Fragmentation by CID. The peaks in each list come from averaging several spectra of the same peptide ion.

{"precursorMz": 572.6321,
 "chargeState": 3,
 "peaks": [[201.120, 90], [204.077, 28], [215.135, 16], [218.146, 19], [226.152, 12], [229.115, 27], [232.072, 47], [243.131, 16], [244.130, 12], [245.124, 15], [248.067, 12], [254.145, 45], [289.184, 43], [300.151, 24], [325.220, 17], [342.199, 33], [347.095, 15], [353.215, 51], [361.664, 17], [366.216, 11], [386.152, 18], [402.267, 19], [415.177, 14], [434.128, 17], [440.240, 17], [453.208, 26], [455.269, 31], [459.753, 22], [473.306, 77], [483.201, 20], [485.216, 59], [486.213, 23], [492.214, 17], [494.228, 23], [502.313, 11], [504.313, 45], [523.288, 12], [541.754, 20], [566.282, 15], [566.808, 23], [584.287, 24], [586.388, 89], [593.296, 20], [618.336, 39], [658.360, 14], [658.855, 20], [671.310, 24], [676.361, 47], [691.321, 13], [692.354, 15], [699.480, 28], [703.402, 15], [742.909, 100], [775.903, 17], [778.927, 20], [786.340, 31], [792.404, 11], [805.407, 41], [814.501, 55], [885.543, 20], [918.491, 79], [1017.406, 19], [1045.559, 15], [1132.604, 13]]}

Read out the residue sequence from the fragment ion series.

The precursor is at m/z 572.6321, its charge is 3+, and its neutral mass is 1714.874 Da.

y ladder from the C-terminus, baseline water + proton = 19.018:
y2 218.146: +199.128 = a gap consistent with A + K
y3 289.184: +71.038 = A
y4 402.267: +113.083 = L/I
y5 473.306: +71.039 = A
y6 586.388: +113.082 = L/I
y7 699.480: +113.092 = L/I
y8 814.501: +115.021 = D
y9 885.543: +71.042 = A
y 1045.559: +160.016 = a gap consistent with C + G
y 1132.604: +87.045 = S
How far from the last y ion to MH+? 583.28 = an open gap

b ions: N-terminus first, starting mass one proton (1.007):
b2 232.072: +231.065 = a gap consistent with C + Q
b4 386.152: +154.080 = a gap consistent with G + P
b5 485.216: +99.064 = V
b6 584.287: +99.071 = V
b7 671.310: +87.023 = S
b 1017.406: +346.096 = an open gap

Sequence with mass gaps: [gap 231.065][gap 154.080]VVS[gap 160.016]ADLLALA[gap 199.128]. Any L could be I.

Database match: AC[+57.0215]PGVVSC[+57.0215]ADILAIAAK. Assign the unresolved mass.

231.065 = AC[+57.0215] (calculated 231.068)
154.080 = PG (calculated 154.074)
160.016 = C[+57.0215] (calculated 160.031)
199.128 = AK (calculated 199.132)
The whole peptide comes to 1714.875 Da, against 1714.874 measured.

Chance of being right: 99%
Ions assigned: y2-NH3 at 201.120; a2 at 204.077; y2 at 218.146; int DI at 229.115; b2 at 232.072; int SC[+57.0215] at 248.067; int PGV at 254.145; y3 at 289.184; int ADI at 300.151; int DIL at 342.199; int PGVV at 353.215; b4 at 386.152; y4 at 402.267; int SC[+57.0215]AD at 434.128; y5 at 473.306; b5 at 485.216; b5 isotope at 486.213; y10(2+) at 523.288; b6-H2O at 566.282; y11(2+) at 566.808; b6 at 584.287; y6 at 586.388; b7 at 671.310; y7 at 699.480; y15(2+) at 742.909; y8 at 814.501; y9 at 885.543; b10 at 1017.406; y10 at 1045.559; y11 at 1132.604